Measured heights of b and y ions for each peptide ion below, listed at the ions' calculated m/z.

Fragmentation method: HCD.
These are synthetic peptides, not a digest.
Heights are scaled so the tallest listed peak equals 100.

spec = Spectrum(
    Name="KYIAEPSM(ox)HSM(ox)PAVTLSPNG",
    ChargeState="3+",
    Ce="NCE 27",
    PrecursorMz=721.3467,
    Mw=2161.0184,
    data=[(190.0822,10,"y2"),(287.1350,100,"y3"),(292.1656,4,"b2"),(374.1670,15,"y4"),(588.2988,6,"y6"),(605.3293,13,"b5"),(654.2916,10,"b11 2+"),(702.8179,4,"b12 2+"),(738.3365,11,"b13 2+"),(787.8707,30,"b14 2+"),(838.3945,21,"b15 2+"),(894.9366,22,"b16 2+"),(938.4526,59,"b17 2+")]
)

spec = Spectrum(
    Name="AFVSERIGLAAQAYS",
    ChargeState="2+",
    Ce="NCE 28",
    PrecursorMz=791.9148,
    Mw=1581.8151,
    data=[(219.1128,57,"b2"),(269.1132,65,"y2"),(318.1812,20,"b3"),(340.1503,9,"y3"),(405.2133,6,"b4"),(468.2089,15,"y4"),(487.2769,10,"b9 2+"),(522.7955,37,"b10 2+"),(539.2460,6,"y5"),(558.3140,40,"b11 2+"),(622.3433,71,"b12 2+"),(657.8619,100,"b13 2+"),(682.8621,4,"y13 2+"),(690.3569,20,"b6"),(739.3936,6,"b14 2+"),(803.4410,25,"b7"),(860.4625,15,"b8"),(973.5466,45,"b9"),(1044.5836,60,"b10"),(1049.5739,6,"y10"),(1115.6207,65,"b11"),(1178.6165,4,"y11"),(1243.6793,48,"b12"),(1265.6484,22,"y12"),(1314.7164,80,"b13"),(1364.7168,8,"y13")]
)

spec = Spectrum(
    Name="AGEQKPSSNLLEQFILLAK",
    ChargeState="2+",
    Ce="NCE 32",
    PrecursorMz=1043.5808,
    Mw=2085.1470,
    data=[(129.0659,23,"b2"),(147.1128,16,"y1"),(218.1499,35,"y2"),(258.1085,95,"b3"),(331.2340,32,"y3"),(386.1670,81,"b4"),(444.3181,39,"y4"),(506.7565,8,"b10 2+"),(514.2620,28,"b5"),(557.4021,13,"y5"),(563.2986,8,"b11 2+"),(611.3148,8,"b6"),(627.8199,13,"b12 2+"),(691.8492,32,"b13 2+"),(698.3468,5,"b7"),(704.4705,12,"y6"),(765.3834,30,"b14 2+"),(785.3788,5,"b8"),(786.9534,6,"y14 2+"),(821.9254,11,"b15 2+"),(832.5291,10,"y7"),(851.0009,19,"y15 2+"),(878.4674,7,"b16 2+"),(899.4218,5,"b9"),(915.0302,5,"y16 2+"),(961.5717,14,"y8"),(970.5280,2,"b18 2+"),(1008.0622,2,"y18 2+"),(1012.5058,12,"b10"),(1074.6558,8,"y9"),(1125.5898,13,"b11"),(1187.7399,6,"y10"),(1254.6324,11,"b12"),(1301.7827,5,"y11"),(1382.6910,7,"b13"),(1388.8148,5,"y12"),(1475.8468,6,"y13"),(1529.7594,7,"b14"),(1572.8995,100,"y14"),(1642.8435,6,"b15"),(1700.9945,4,"y15"),(1755.9276,4,"b16"),(1869.0116,2,"b17")]
)

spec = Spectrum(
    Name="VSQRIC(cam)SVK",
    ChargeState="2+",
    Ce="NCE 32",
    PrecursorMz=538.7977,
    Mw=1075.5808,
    data=[(147.1128,100,"y1"),(187.1077,12,"b2"),(246.1812,19,"y2"),(333.2133,15,"y3"),(372.6947,7,"b6 2+"),(416.2107,11,"b7 2+"),(445.7475,9,"y7 2+"),(471.2674,12,"b4"),(489.2635,49,"y8 2+"),(493.2439,9,"y4"),(584.3515,9,"b5"),(606.3279,8,"y5"),(744.3821,18,"b6"),(831.4141,57,"b7"),(890.4877,11,"y7"),(930.4825,49,"b8"),(977.5197,19,"y8")]
)

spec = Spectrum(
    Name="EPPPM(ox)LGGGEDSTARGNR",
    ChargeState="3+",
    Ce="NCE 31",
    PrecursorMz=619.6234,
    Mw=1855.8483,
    data=[(175.1190,8,"y1"),(227.1026,14,"b2"),(324.1554,4,"b3"),(346.1833,4,"y3"),(381.2043,38,"y7 2+"),(438.7177,9,"y8 2+"),(503.2390,2,"y9 2+"),(531.7498,6,"y10 2+"),(560.2605,25,"y11 2+"),(588.7712,100,"y12 2+"),(645.3133,57,"y13 2+"),(718.8310,16,"y14 2+"),(738.3491,2,"b7"),(756.3434,1,"b15 2+"),(761.4012,9,"y7"),(767.3574,79,"y15 2+"),(795.3705,1,"b8"),(815.8837,88,"y16 2+"),(864.4101,1,"y17 2+"),(876.4282,2,"y8")]
)

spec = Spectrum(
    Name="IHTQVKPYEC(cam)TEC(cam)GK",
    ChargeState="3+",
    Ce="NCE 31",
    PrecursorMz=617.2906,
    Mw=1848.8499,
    data=[(147.1128,4,"y1"),(204.1343,11,"y2"),(251.1503,100,"b2"),(364.1649,14,"y3"),(480.2565,8,"b4"),(572.2259,34,"y9 2+"),(579.3250,12,"b5"),(594.2552,9,"y5"),(636.2734,21,"y10 2+"),(685.8076,11,"y11 2+"),(749.8369,9,"y12 2+"),(754.2858,16,"y6"),(800.3607,76,"y13 2+"),(883.3284,20,"y7"),(1046.3917,17,"y8"),(1143.4446,77,"y9"),(1271.5394,11,"y10")]
)

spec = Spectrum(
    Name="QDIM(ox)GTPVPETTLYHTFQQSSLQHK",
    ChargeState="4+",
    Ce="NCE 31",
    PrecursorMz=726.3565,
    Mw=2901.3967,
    data=[(147.1128,14,"y1"),(244.0928,7,"b2"),(284.1717,18,"y2"),(357.1768,7,"b3"),(412.2303,8,"y3"),(504.2122,7,"b4"),(525.3143,4,"y4"),(612.3464,10,"y5"),(662.2814,38,"b6"),(670.8389,15,"y11 2+"),(682.3411,41,"y17 3+"),(699.3784,16,"y6"),(752.3706,18,"y12 2+"),(759.3342,5,"b7"),(781.3973,5,"y20 3+"),(800.4045,8,"y21 3+"),(808.9126,10,"y13 2+"),(827.4370,8,"y7"),(850.4034,6,"b15 2+"),(858.4026,16,"b8"),(859.4365,19,"y14 2+"),(909.9603,39,"y15 2+"),(925.4533,7,"y24 3+"),(955.4955,7,"y8"),(974.4816,19,"y16 2+"),(1023.0080,100,"y17 2+"),(1072.5422,4,"y18 2+"),(1102.5640,12,"y9"),(1203.6117,12,"y10"),(1340.6705,10,"y11"),(1503.7339,8,"y12")]
)

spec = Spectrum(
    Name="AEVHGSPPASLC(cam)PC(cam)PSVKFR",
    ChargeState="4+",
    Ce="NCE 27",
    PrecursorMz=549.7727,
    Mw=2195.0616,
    data=[(175.1190,9,"y1"),(219.1108,11,"b4 2+"),(339.6639,28,"b7 2+"),(384.1880,23,"y9 3+"),(388.1903,19,"b8 2+"),(421.8828,5,"y10 3+"),(423.7089,16,"b9 2+"),(447.2367,13,"y7 2+"),(467.2249,13,"b10 2+"),(495.7631,100,"y8 2+"),(506.9234,7,"y13 3+"),(523.7669,8,"b11 2+"),(539.2743,13,"y14 3+"),(575.7784,86,"y9 2+"),(581.2678,35,"b6"),(675.8365,37,"y11 2+"),(678.3206,12,"b7"),(711.3550,33,"y12 2+"),(733.4355,32,"y6"),(759.8814,19,"y13 2+"),(846.4105,12,"b9"),(933.4424,14,"b10"),(990.5189,18,"y8")]
)

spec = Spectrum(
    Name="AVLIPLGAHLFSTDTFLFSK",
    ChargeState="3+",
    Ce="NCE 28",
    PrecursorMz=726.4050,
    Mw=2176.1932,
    data=[(147.1128,4,"y1"),(171.1128,19,"b2"),(234.1448,4,"y2"),(284.1969,41,"b3"),(381.2133,4,"y3"),(397.2809,6,"b4"),(494.2973,1,"y4"),(653.3399,1,"y11 2+"),(721.8694,3,"y12 2+"),(742.4134,2,"y6"),(757.3879,1,"y13 2+"),(785.8986,3,"y14 2+"),(842.4407,3,"y15 2+"),(890.9670,100,"y16 2+"),(947.5091,15,"y17 2+"),(958.4880,2,"y8"),(972.5351,2,"b18 2+"),(1004.0511,14,"y18 2+"),(1045.5200,3,"y9"),(1192.5885,5,"y10"),(1305.6725,3,"y11"),(1442.7314,2,"y12")]
)

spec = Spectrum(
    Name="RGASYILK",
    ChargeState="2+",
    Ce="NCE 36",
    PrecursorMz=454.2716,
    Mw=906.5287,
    data=[(147.1128,46,"y1"),(260.1969,19,"y2"),(285.1670,1,"b3"),(372.1990,16,"b4"),(373.2809,1,"y3"),(535.2623,100,"b5"),(648.3464,57,"b6"),(751.4349,1,"y7"),(761.4304,9,"b7")]
)

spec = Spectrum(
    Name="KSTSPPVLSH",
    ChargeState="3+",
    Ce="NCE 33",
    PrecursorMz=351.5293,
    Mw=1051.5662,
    data=[(156.0768,100,"y1"),(159.0946,3,"b3 2+"),(243.1088,28,"y2"),(276.6606,2,"y5 2+"),(356.1928,11,"y3"),(404.2140,20,"b4"),(455.2613,7,"y4"),(501.2667,10,"b5"),(552.3140,7,"y5")]
)

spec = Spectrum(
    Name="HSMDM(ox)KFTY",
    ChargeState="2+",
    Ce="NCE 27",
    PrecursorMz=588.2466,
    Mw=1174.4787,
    data=[(182.0812,21,"y1"),(225.0982,63,"b2"),(283.1288,80,"y2"),(356.1387,8,"b3"),(373.6516,11,"b6 2+"),(430.1973,10,"y3"),(447.1859,50,"b7 2+"),(471.1656,38,"b4"),(476.2012,3,"y7 2+"),(497.7097,100,"b8 2+"),(519.7172,2,"y8 2+"),(558.2922,9,"y4"),(618.2010,24,"b5"),(705.3276,16,"y5"),(746.2960,43,"b6"),(820.3546,8,"y6"),(893.3644,20,"b7"),(951.3951,24,"y7"),(994.4121,4,"b8"),(1038.4271,37,"y8")]
)